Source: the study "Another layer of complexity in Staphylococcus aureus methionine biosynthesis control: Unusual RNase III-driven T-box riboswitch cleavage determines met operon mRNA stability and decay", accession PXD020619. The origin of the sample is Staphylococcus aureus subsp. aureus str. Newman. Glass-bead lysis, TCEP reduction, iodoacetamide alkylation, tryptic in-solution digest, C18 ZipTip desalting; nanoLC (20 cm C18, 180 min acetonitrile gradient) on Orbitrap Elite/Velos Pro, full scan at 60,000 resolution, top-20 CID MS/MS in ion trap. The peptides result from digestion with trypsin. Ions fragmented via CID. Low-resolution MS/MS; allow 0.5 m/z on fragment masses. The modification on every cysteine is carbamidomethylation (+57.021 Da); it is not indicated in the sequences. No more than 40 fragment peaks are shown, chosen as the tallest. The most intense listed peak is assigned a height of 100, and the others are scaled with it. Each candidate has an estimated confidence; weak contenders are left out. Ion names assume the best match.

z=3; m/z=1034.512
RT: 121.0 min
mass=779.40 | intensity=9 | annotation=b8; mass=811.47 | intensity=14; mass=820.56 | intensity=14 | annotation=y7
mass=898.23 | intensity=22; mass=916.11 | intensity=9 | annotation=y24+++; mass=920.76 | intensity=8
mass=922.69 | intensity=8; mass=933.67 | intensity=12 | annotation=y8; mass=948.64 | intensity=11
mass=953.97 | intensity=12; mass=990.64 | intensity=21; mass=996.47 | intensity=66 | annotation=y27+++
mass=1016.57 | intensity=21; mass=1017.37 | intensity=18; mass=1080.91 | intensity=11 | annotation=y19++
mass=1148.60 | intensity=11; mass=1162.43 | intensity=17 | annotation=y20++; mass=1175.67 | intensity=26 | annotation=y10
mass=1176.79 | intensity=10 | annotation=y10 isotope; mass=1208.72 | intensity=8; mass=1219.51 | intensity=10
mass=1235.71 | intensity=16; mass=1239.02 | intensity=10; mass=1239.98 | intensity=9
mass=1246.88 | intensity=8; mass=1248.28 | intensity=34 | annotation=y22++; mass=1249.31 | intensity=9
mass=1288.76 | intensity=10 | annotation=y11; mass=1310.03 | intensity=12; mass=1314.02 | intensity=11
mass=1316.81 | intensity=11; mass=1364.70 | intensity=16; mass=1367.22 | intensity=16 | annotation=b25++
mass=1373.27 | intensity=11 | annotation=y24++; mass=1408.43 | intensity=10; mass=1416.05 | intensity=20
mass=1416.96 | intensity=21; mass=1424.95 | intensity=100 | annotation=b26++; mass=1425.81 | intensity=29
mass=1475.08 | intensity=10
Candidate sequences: {"DGAINK(+8.01)GDYNNSNVDDLINQLNHTVDVK(+8.01)": "90%"}
Cleavages seen: 11 of 27
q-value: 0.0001
Observed mass: 3100.514 Da